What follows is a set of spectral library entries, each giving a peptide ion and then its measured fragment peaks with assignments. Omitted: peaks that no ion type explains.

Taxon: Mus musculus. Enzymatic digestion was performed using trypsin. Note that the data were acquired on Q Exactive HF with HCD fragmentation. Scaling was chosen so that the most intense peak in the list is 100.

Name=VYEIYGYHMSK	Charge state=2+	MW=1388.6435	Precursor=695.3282
Mass	RA	annotation
110.072	19	immonium H
129.102	81	y(1)-H2O
130.087	11	y(1)-NH3
136.076	79	immonium Y
147.113	24	y(1)
234.144	12	y(2)
235.144	100	a(2)
263.139	61	b(2)
293.114	24	int. YE
358.152	11	int. GYH
365.186	11	y(3)
392.182	44	b(3)
502.244	20	y(4)
722.333	33	y(6)
885.391	61	y(7)
998.476	32	y(8)
1109.509	14	y(9)-H2O
1127.519	38	y(9)
How sure: 99%

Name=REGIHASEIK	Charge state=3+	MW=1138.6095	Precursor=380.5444
Mass	RA	annotation
110.072	100	immonium H
129.102	92	y(1)-H2O
130.087	52	y(1)-NH3
147.113	72	y(1)
260.197	27	y(2)
297.162	68	b(5) 2+
332.679	29	b(6) 2+
367.190	27	b(7)-H2O 2+
376.200	52	b(7) 2+
428.260	33	a(4)
431.715	26	b(8)-H2O 2+
440.716	23	b(8) 2+
456.255	41	b(4)
547.308	37	y(5)
How sure: 99%

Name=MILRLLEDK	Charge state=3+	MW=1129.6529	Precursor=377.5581
Mass	RA	annotation
104.053	55	immonium M
129.102	81	y(1)-H2O
130.086	79	y(1)-NH3
147.113	100	y(1)
217.137	58	a(2)
245.133	10	b(2)
262.139	40	y(2)
373.174	9	y(3)-H2O
383.275	9	int. ILR
443.771	51	y(7) 2+
496.361	12	int. ILRL
500.313	38	y(8) 2+
How sure: 99%

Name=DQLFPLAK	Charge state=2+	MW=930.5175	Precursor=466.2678
Mass	RA	annotation
120.081	24	immonium F
129.102	15	y(1)-H2O
130.086	13	y(1)-NH3
147.113	19	y(1)
183.151	8	int. PL-CO
201.123	10	y(2)-NH3
211.143	13	int. PL
218.150	30	y(2)
226.082	11	b(2)-H2O
227.065	25	b(2)-NH3
244.093	77	b(2)
282.181	19	int. PLA
331.235	9	y(3)
357.180	8	b(3)
358.215	10	int. LFP
428.286	100	y(4)
575.355	46	y(5)
688.438	35	y(6)
How sure: 99%